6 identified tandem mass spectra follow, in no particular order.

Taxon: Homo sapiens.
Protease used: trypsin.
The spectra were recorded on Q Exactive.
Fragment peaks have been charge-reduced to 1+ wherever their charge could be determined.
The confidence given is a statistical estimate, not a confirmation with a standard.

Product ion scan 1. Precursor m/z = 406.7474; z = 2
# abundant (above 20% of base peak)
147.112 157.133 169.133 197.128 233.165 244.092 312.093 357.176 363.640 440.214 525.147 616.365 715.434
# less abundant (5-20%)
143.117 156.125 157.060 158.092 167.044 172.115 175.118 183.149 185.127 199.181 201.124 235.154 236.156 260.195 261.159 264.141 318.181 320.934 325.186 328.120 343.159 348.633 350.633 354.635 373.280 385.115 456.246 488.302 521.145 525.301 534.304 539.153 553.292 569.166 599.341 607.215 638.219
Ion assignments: 147.112: y1; 260.195: y2; 373.280: y3; 488.302: y4; 616.365: y5; 715.434: y6; 197.128: b2; 325.186: b3; 440.214: b4; 553.292: b5; 599.341: y5-NH3; 169.133: a2; 525.301: a5; 343.159: int VQD; 357.176: int QDL; 456.246: int VQDL
Suggested sequence: PVQDLIK
Estimated probability: 99%
Modified residues: none; Precursor error: -0.1 ppm; Share of listed intensity explained: 47%; Cleavages seen: 6 of 6; Protein: Poly [ADP-ribose] polymerase 1 (PARP1, P09874); Residues: 668-674; Organism: Homo sapiens

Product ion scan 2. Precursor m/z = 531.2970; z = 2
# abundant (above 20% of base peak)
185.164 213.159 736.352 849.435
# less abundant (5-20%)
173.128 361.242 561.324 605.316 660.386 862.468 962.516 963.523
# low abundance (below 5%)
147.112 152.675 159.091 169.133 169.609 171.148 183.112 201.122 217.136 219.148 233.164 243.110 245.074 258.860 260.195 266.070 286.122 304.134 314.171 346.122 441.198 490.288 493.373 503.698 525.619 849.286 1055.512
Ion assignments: 147.112: y1; 260.195: y2; 361.242: y3; 490.288: y4; 605.316: y5; 736.352: y6; 849.435: y7; 962.516: y8; 213.159: b2; 185.164: a2; 245.074: int DE; 346.122: int DET
Suggested sequence: VILMDETLK
Estimated probability: 99%
Modified residues: none; Precursor error: -4.1 ppm; Share of listed intensity explained: 67%; Cleavages seen: 8 of 8; Protein: Sarcoplasmic/endoplasmic reticulum calcium ATPase 2 (ATP2A2, P16615); Residues: 976-984; Organism: Homo sapiens

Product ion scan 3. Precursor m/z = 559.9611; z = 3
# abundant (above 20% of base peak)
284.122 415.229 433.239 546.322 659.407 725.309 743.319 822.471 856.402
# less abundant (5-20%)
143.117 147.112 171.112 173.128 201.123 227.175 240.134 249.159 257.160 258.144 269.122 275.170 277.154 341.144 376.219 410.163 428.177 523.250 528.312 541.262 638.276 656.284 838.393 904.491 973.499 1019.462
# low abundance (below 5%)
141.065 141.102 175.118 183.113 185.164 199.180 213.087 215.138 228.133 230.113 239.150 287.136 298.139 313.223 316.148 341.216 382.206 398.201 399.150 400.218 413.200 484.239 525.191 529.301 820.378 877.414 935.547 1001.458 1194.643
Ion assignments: 147.112: y1; 275.170: y2; 376.219: y3; 433.239: y4; 546.322: y5; 659.407: y6; 822.471: y7; 935.547: y8; 1194.643: y11; 201.123: b2; 316.148: b3; 413.200: b4; 484.239: b5; 656.284: b7; 743.319: b8; 856.402: b9; 1019.462: b10; 257.160: y2-H2O; 258.144: y2-NH3; 415.229: y4-H2O; 528.312: y5-H2O; 529.301: y5-NH3; 183.113: b2-H2O; 298.139: b3-H2O; 638.276: b7-H2O; 725.309: b8-H2O; 838.393: b9-H2O; 1001.458: b10-H2O; 173.128: a2; 143.117: int LG-CO; 171.112: int LG; 199.180: int IL-CO; 213.087: int DP; 227.175: int IL; 230.113: int TQ; 249.159: int LY-CO; 269.122: int GTQ-H2O; 277.154: int LY; 284.122: int DPA; 287.136: int GTQ; 341.144: int PADG; 399.150: int DPAD; 400.218: int LGTQ; 428.177: int PADGS; 541.262: int PADGSL
Suggested sequence: LSDPADGSLYILGTQK
Estimated probability: 98%
Modified residues: none; Precursor error: -0.4 ppm; Share of listed intensity explained: 88%; Cleavages seen: 13 of 15; Protein: Serine/threonine-protein kinase/endoribonuclease IRE2 (ERN2, Q76MJ5); Residues: 82-97; Organism: Homo sapiens

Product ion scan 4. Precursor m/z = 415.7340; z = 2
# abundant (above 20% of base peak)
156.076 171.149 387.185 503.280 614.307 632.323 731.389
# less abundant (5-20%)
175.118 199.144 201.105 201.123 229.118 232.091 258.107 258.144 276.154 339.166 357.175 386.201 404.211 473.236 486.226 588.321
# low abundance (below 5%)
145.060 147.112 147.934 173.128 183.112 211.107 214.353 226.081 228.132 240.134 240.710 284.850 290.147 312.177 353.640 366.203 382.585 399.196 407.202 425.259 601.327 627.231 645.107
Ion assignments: 147.112: y1; 276.154: y2; 404.211: y3; 503.280: y4; 632.323: y5; 731.389: y6; 366.203: y6²⁺; 199.144: b2; 258.144: y2-H2O; 386.201: y3-H2O; 387.185: y3-NH3; 614.307: y5-H2O; 171.149: a2; 201.123: int VE-CO; 211.107: int VE-H2O; 228.132: int VQ; 229.118: int VE; 258.107: int QE; 339.166: int EVQ-H2O; 357.175: int EVQ
Suggested sequence: VVEVQEK
Estimated probability: 99%
Modified residues: none; Precursor error: -1.3 ppm; Share of listed intensity explained: 74%; Cleavages seen: 6 of 6; Protein: F-actin-capping protein subunit beta (CAPZB, P47756); Residues: 153-159; Organism: Homo sapiens

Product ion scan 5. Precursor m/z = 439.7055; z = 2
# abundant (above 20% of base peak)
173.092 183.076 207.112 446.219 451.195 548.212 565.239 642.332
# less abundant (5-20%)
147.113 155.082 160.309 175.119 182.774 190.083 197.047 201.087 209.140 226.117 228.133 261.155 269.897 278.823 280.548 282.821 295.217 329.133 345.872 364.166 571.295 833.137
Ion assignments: 147.113: y1; 261.155: y2; 364.166: y3; 451.195: y4; 565.239: y5; 201.087: b2; 548.212: y5-NH3; 183.076: b2-H2O; 173.092: a2; 228.133: int LN
Suggested sequence: EALNSCNK
Estimated probability: 99%
Modified residues: none; Precursor error: +0.1 ppm; Share of listed intensity explained: 48%; Cleavages seen: 6 of 7; Protein: Nucleolin (NCL, P19338); Residues: 538-545; Organism: Homo sapiens

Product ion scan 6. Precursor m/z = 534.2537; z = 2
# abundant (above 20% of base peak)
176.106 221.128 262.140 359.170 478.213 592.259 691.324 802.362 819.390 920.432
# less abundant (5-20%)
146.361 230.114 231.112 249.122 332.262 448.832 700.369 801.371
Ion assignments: 262.140: y2; 478.213: y4; 592.259: y5; 691.324: y6; 819.390: y7; 920.432: y8; 249.122: b2; 801.371: y7-H2O; 802.362: y7-NH3; 231.112: b2-H2O; 359.170: b3-H2O; 221.128: a2; 230.114: int TQ
Suggested sequence: FTQVNSEDK
Estimated probability: 99%
Modified residues: none; Precursor error: -0.2 ppm; Share of listed intensity explained: 77%; Cleavages seen: 6 of 8; Protein: Large ribosomal subunit protein eL8 (RPL7A, P62424); Residues: 204-212; Organism: Homo sapiens